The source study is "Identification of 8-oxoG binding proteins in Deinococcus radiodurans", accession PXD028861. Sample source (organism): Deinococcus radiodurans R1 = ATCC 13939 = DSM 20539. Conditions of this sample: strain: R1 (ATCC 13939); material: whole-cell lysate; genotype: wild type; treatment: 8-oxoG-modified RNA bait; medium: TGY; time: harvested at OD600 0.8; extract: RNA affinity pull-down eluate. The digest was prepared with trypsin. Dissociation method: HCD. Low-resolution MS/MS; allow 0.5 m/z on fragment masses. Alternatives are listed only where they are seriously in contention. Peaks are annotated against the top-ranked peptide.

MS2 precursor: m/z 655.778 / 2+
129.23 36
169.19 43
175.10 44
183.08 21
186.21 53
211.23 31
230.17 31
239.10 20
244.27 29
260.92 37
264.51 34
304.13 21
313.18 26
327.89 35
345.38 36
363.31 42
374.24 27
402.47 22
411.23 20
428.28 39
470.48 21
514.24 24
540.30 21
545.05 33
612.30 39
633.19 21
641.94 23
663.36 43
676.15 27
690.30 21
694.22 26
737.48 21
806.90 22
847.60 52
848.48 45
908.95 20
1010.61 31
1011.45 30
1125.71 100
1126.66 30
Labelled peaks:
1125.71: y9
186.21: b2
847.60: y7
175.10: y1
169.19: b2-NH3
663.36: y5
1010.61: y8
1126.66: y9 13C
304.13: y2
ID: GQDYALDDEER
How sure: 99%
Alternatives: none in contention
Modifications: none; Matched intensity: 32%; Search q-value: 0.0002; Taxon: Deinococcus radiodurans; Neutral mass: 1309.541 Da; Stretches of unproven order: G1-Q2, A5-L6, D7-E9